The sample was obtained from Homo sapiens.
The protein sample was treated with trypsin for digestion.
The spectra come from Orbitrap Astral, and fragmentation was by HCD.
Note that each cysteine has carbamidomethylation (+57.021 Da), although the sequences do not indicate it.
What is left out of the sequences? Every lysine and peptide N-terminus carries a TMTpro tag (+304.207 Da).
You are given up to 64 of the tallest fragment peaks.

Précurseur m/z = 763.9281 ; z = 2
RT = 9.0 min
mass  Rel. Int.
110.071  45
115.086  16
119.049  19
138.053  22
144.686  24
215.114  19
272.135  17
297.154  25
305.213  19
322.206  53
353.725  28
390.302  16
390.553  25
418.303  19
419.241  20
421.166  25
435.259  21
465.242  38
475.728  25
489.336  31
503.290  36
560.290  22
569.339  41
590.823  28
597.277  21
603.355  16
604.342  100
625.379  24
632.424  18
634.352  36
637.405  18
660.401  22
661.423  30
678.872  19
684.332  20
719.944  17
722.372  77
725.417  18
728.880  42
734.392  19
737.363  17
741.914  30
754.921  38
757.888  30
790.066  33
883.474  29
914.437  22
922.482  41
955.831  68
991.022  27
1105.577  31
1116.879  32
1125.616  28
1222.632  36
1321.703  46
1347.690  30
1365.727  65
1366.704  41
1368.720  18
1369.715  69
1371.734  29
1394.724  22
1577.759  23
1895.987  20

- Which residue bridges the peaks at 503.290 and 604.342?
  Delta = 101.052; match: threonine (T) (residue mass 101.048).

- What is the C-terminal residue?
  Residue: arginine (R).

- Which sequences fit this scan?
  LATAFDTTLGGR (confidence 99%)

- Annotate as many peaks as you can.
  - 215.114: y2-NH3+
- 272.135: y3-NH3+
- 305.213: cleaved tag
- 390.302: a1+
- 418.303: b1+
- 489.336: b2+
- 503.290: y5+
- 604.342: y6+
- 661.423: b4+
- 754.921: precursor-H2O++
- 1125.616: b8+